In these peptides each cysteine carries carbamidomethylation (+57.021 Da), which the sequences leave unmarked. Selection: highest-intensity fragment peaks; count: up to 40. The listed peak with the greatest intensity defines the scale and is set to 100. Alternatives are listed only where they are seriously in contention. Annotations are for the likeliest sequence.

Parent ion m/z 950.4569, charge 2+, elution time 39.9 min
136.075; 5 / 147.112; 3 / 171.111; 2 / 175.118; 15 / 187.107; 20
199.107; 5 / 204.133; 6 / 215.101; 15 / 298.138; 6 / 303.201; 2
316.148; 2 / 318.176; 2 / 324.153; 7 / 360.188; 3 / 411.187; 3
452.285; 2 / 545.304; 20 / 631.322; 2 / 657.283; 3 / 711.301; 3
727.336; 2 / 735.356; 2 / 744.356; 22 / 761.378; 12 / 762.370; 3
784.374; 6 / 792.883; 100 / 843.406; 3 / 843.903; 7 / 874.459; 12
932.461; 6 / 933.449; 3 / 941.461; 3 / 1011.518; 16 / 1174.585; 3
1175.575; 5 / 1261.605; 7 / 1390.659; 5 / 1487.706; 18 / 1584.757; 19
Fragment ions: 136.075: imm(Y); 171.111: int TP-CO; 175.118: y1; 187.107: a2; 199.107: int TP; 215.101: b2; 298.138: b3-H2O; 316.148: b3; 324.153: int PPE; 411.187: int PPES; 545.304: y4; 727.336: int PESYHI; 735.356: y12-H2O^2+; 744.356: y12^2+; 761.378: y6; 784.374: y13-NH3^2+; 792.883: y13^2+; 843.406: y14^2+; 874.459: y7; 941.461: parent-H2O^2+; 1011.518: y8; 1174.585: y9; 1261.605: y10; 1390.659: y11; 1487.706: y12; 1584.757: y13
Assignment: DVTPPESYHITDEQIR
Estimated confidence: 99%
Calculated mass: 1898.9010 Da | Precursor error: -0.9 ppm | Bonds covered: 11 of 15 | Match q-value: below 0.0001 | Source protein: Phytanoyl-CoA dioxygenase (PTTT1_LOCUS26214, A0A8J9X7G7) | Protein positions: 101-116 | Taxon: Phaeodactylum tricornutum | Precursor neutral mass: 1898.899 Da | Residues whose order the peaks leave open: D1-V2, T11-D12, E13-I15

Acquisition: Taxonomy: Phaeodactylum tricornutum. Sample details: material: cells. Digestion enzyme: trypsin. Spectrometer: Q Exactive Plus.